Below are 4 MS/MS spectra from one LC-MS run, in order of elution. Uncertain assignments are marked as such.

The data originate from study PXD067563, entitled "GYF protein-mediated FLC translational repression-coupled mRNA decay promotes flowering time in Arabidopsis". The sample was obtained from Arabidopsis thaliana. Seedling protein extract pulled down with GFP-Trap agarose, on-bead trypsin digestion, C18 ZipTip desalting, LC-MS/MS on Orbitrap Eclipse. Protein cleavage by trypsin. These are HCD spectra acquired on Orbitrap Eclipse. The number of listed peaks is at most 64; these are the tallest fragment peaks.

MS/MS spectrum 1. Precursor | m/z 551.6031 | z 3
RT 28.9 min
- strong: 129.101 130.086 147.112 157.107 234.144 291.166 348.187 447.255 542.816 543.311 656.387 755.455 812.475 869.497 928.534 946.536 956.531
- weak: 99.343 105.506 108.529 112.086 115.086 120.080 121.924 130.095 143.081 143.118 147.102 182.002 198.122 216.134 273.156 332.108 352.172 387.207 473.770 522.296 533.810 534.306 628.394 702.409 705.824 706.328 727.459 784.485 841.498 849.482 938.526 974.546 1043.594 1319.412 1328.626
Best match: no reliable match
Some peaks fit a peptide that may have been co-isolated: RPFAAIVGGSK [z=2] - y1 147.112, y2 234.144, y3 291.166, y4 348.187, y5 447.255, b6 656.387, b7 755.455, b8 812.475, y9 849.482, b9 869.497, y10 946.536, b10 956.531

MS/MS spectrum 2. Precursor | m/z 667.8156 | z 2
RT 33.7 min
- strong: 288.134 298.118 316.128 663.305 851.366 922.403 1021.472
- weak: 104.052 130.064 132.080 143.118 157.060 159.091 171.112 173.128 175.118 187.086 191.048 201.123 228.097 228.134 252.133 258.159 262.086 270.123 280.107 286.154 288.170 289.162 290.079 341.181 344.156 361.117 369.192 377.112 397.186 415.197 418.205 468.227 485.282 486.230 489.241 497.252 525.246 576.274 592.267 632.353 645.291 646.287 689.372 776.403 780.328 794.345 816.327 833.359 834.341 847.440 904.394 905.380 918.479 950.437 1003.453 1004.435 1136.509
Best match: none found

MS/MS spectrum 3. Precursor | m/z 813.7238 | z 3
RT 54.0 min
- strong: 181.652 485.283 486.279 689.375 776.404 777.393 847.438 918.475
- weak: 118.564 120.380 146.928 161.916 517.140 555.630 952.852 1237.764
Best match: not identified

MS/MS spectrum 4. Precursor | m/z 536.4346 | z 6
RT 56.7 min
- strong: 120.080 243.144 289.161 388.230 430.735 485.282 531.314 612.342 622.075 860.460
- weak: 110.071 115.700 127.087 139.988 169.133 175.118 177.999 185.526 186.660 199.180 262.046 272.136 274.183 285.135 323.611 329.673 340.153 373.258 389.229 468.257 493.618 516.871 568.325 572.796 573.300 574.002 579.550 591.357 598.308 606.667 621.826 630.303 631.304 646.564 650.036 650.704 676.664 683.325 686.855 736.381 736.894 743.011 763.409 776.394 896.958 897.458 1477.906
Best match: no confident match